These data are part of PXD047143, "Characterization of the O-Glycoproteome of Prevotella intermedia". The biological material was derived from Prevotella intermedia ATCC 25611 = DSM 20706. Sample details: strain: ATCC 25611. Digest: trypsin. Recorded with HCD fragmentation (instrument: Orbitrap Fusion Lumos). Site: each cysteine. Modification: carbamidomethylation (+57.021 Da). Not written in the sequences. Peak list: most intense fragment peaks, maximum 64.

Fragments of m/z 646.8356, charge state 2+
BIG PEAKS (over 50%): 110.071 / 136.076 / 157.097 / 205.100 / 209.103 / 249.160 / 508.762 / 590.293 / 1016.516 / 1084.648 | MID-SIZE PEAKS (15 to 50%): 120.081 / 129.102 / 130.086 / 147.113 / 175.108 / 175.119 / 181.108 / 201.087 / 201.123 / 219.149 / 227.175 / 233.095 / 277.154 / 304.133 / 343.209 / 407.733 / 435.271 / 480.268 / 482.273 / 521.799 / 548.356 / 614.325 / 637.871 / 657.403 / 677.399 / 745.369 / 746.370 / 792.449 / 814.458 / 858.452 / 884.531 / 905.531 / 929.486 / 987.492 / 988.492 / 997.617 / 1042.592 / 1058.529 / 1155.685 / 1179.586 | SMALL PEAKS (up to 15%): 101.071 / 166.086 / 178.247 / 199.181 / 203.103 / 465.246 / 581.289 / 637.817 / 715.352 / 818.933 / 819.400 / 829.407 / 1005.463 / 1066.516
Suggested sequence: LYSDHEIFLR
Match probability: 99%
Next best: none found
Modified residues: none
Molecular formula: C60H89N15O17
Explained intensity: 41%
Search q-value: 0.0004
Specificity: one end was not made by the enzyme
Order not fixed by the main ion series: none
Peak labels: immonium H at 110.071, immonium F at 120.081, immonium Y at 136.076, y1 at 175.119, a2 at 249.160, b2 at 277.154, y6^2 at 407.733, y3 at 435.271, y7^2 at 465.246, y8^2 at 508.762, y4 at 548.356, y9-H2O^2 at 581.289, y9^2 at 590.293, y5 at 677.399, y6 at 814.458, y7 at 929.486, b8 at 1005.463, y8 at 1016.516, y9 at 1179.586